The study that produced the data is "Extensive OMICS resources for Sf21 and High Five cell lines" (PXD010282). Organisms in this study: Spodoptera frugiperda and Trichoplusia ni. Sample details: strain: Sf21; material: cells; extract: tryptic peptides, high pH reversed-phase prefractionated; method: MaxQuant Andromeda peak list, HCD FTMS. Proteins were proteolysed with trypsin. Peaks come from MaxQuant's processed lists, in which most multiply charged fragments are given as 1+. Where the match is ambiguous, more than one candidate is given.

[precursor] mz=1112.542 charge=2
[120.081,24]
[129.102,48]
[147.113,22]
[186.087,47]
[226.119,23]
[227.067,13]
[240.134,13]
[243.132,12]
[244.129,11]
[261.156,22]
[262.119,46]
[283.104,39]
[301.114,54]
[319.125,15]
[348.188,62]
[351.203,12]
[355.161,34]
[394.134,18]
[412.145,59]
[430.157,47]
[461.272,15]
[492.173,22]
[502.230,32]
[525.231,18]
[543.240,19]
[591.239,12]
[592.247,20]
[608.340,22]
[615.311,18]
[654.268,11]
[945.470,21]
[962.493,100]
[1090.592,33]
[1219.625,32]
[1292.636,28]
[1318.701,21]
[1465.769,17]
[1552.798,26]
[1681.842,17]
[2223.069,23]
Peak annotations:
147.113 y1 +K
261.156 y2 +N
348.188 y3 +S
461.272 y4 +I
608.340 y5 +F
962.493 y8 +PQE
1090.592 y9 +K
1219.625 y10 +E
1318.701 y11 +V
1465.769 y12 +F
1552.798 y13 +S
1681.842 y14 +E
430.157 b4
543.240 b5 +I
129.102 y1-H2O
244.129 y2-NH3
945.470 y8-NH3
227.067 b2-H2O
412.145 b4-H2O
525.231 b5-H2O
654.268 b6-H2O
186.087 int GQ
226.119 int PQ
243.132 int IE
301.114 int DGQ
355.161 int PQE
502.230 int PQEF
615.311 int PQEFI
120.081 imm F
Peptide matches:
1. EDGQIESFVEKPQEFISNK: 0.99
Modified residues: none
Elemental formula: C98H150N24O35
Calculated monoisotopic mass: 2223.0695 Da
Share of listed intensity explained: 78%
Backbone bonds with an ion: 13 of 18
Measured neutral mass: 2223.069 Da
Order not shown by the fragments: E1-Q4, P12-E14